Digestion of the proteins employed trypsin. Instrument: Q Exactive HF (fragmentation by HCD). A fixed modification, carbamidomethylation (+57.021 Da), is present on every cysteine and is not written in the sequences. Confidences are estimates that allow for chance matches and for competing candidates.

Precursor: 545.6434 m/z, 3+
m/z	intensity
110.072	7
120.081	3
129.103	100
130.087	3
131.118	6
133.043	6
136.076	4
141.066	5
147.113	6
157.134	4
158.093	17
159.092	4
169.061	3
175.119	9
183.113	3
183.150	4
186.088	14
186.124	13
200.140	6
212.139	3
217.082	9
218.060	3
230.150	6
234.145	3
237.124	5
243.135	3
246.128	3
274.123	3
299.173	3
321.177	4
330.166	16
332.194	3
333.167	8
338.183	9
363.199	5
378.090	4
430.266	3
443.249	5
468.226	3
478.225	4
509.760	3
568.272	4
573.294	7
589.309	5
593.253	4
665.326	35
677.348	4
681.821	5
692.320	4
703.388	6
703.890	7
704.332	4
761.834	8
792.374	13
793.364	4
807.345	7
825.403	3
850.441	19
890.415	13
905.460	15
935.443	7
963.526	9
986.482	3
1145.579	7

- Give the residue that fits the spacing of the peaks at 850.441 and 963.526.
  Delta = 113.085; match: leucine or isoleucine (L/I) (residue mass 113.084).

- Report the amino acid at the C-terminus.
  Arginine, written R.

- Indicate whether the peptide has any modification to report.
  None.

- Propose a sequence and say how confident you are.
  1) TKSELLLGKPTEYR | near certain

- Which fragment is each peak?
  - 665.326: y5+
- 850.441: y7+
- 158.093: y1-NH3+
- 330.166: internal SEL
- 963.526: y8+
- 175.119: y1+
- 338.183: y2+
- 333.167: y5++
- 703.890: y12++ isotope
- 703.388: y12++
- 230.150: b2+
- 443.249: internal SELL
- 136.076: immonium Y
- 568.272: y4+
- 299.173: b3-H2O+
- 212.139: b2-H2O+
Probable co-eluting peptide: NALDNELSSK, charge 2, m/z 545.77; its peaks: y1+ 147.113, b2+ 186.088, y2+ 234.145, y3+ 321.177, y6+ 677.348, y7+ 792.374, y8+ 905.460